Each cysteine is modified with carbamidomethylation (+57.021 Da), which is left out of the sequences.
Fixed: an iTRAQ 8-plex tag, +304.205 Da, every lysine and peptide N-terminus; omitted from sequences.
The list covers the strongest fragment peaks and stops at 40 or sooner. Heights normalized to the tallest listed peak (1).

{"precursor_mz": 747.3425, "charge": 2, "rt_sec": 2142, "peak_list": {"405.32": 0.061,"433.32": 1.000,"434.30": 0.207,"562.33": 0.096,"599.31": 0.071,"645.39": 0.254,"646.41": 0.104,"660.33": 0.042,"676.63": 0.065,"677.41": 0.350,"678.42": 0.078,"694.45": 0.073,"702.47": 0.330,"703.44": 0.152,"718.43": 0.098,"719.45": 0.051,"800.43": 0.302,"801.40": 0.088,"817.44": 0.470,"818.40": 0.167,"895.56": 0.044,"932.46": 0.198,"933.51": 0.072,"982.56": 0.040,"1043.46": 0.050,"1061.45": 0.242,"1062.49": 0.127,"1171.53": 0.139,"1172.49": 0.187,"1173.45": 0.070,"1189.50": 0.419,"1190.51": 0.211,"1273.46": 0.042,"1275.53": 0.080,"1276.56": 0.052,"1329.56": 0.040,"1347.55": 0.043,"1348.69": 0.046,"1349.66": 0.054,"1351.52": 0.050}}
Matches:
1. QEDW[+31.9898]SYSSR, probable, 90%
Modifications: dioxidation on W4
Chemical formula: C56[13C]7H92N17[15N]O24
Mass error: -2.2 ppm
Matched intensity: 53%
Bonds covered: 5 of 8
Source protein: Beta-mannosidase (Manba, Q4FZV0)
Precursor neutral mass: 1492.670 Da
Ion assignments:
a_1: 405.32
b_1: 433.32
b_1 isotope: 434.30
b_2: 562.33
y_5: 599.31
b_3-NH3: 660.33
b_3: 677.41
b_3 isotope: 678.42
y_6: 817.44
y_6 isotope: 818.40
b_4: 895.56
y_7: 932.46
y_7 isotope: 933.51
b_5: 982.56
y_8-H2O: 1043.46
y_8: 1061.45
y_8 isotope: 1062.49

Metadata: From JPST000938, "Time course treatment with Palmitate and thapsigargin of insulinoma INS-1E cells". The sample was obtained from Rattus rattus. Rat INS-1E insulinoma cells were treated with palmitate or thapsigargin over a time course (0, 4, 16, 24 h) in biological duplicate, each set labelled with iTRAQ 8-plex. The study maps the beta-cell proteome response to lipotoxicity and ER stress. Sample details: material: INS-1E insulinoma cells; strain: INS-1E. The digest was prepared with trypsin. Precursors were fragmented using CID; instrument: LTQ Orbitrap Velos. MS2 resolution: low (0.5 m/z tolerance).